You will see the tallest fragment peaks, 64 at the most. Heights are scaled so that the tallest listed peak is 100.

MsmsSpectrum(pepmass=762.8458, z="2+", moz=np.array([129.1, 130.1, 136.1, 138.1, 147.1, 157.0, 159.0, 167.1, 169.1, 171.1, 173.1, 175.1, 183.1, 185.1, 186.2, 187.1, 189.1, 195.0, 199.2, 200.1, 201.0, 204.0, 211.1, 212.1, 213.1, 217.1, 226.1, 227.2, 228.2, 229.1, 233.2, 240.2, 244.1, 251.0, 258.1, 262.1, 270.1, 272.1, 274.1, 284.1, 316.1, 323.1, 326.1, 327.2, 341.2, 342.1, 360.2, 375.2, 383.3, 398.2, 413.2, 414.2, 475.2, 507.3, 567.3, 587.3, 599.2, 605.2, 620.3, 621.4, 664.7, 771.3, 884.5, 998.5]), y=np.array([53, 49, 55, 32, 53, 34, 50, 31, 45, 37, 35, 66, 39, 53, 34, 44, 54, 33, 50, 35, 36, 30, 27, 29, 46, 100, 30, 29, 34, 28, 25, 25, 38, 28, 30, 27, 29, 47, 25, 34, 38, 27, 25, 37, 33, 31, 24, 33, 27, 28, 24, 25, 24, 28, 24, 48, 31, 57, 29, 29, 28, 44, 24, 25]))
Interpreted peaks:
147.1 → y1 +K
262.1 → y2 +D
375.2 → y3 +L
587.3 → y5 +PD
605.2 → y10 2+
217.1 → b2 +SE
316.1 → b3 +V
129.1 → y1-H2O
884.5 → y8-H3PO4
998.5 → y9-H3PO4
189.1 → a2
771.3 → y7-H3PO4 or b7
Proposed peptide: SEVLNIDS[+79.9663]PDLDK 0.99
Formula: C61H102N15O28P | Error: +0.9 ppm | Protein's organism: Mus musculus | Stretches of unproven order: S1-E2, L4-S8, P9-D10

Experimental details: Sampled organism(s): Mus musculus. MS used: Orbitrap Fusion Lumos. Fragment masses are of low resolution, good to about 0.5 m/z.